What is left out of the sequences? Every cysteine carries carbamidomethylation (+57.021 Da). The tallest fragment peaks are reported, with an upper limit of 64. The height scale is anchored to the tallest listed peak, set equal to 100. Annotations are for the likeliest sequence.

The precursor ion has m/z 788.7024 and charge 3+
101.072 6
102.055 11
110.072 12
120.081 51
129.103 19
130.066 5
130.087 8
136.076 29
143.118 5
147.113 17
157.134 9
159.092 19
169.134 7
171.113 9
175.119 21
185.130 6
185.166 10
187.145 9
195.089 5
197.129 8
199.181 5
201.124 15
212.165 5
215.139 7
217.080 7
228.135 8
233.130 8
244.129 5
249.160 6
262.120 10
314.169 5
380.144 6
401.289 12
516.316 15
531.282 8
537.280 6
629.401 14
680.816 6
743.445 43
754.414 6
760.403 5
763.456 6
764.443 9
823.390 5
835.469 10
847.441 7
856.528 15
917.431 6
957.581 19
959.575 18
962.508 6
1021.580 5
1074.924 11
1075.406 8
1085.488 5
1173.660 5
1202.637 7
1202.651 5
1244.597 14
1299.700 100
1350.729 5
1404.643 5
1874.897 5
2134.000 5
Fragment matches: immonium F 120.08, y6+ 743.45, y1+ 175.12, y8+ 957.58, immonium W 159.09, y7+ 856.53, y4+ 516.32, y5+ 629.40, immonium H 110.07, y3+ 401.29, immonium E 102.06, b2+ 262.12, y10+ 1173.66
Interpretation: FNWM(+15.99)GHDGTESETLNLDLLR
Assignment confidence: 90%
Mods: oxidation on M4
Chemical formula: C102H154N28O35S
Precursor error: +0.1 ppm
Explained intensity: 33%
Cleavages seen: 9 of 19
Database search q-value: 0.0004
Source protein: Uncharacterized protein (Tb10.61.0540, Q387T8)
Neutral mass: 2363.085 Da

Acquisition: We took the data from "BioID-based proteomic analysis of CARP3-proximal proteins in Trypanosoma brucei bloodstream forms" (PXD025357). The biological material was derived from Trypanosoma brucei. The study asks which proteins lie close to the flagellar tip protein CARP3, which is needed for social motility and tsetse fly salivary gland colonization in Trypanosoma brucei. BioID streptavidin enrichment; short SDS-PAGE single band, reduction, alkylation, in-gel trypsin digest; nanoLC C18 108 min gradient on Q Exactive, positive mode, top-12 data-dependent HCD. Sample details: material: cells; time: bloodstream form. Proteolysis: trypsin. The data come from Q Exactive. Fragment peaks have been charge-reduced to 1+ wherever their charge could be determined.